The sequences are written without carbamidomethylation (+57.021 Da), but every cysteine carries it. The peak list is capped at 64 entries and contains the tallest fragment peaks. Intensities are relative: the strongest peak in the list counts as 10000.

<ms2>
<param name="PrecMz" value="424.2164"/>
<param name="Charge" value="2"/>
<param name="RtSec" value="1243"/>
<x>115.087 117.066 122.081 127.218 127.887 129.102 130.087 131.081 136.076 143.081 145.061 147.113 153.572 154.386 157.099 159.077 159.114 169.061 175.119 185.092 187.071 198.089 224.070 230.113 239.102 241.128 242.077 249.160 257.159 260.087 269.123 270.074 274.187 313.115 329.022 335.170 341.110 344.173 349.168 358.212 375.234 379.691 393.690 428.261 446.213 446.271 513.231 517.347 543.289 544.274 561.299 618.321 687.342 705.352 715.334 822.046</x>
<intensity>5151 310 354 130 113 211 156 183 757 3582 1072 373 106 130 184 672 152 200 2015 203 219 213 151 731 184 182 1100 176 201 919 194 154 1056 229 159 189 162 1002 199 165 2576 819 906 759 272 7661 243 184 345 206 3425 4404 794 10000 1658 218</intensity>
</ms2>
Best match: AASGDATVR (confident)
Formula: C33H58N12O14 | Calculated monoisotopic mass: 846.4195 Da | Precursor mass error: -1.5 ppm | Explained intensity: 85% | From protein: Regulation of nuclear pre-mRNA domain-containing protein 1B (RPRD1B, Q9NQG5) | Location: 190-198 | Observed mass: 846.418 Da
Peak annotations: 175.119 is y1, 274.187 is y2, 375.234 is y3, 446.271 is y4, 561.299 is y5, 618.321 is y6, 705.352 is y7, 143.081 is b2, 230.113 is b3, 257.159 is y2-NH3, 358.212 is y3-NH3, 428.261 is y4-H2O, 543.289 is y5-H2O, 544.274 is y5-NH3, 687.342 is y7-H2O, 344.173 is y7-H2O²⁺, 379.691 is y8-H2O²⁺, 269.123 is b4-H2O, 115.087 is a2, 117.066 is internal SG-CO, 131.081 is internal AS-CO, 145.061 is internal SG, 159.077 is internal AS, 187.071 is internal DA, 242.077 is internal SGD-H2O, 260.087 is internal SGD

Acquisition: The material is from Homo sapiens. Fragmentation method: HCD.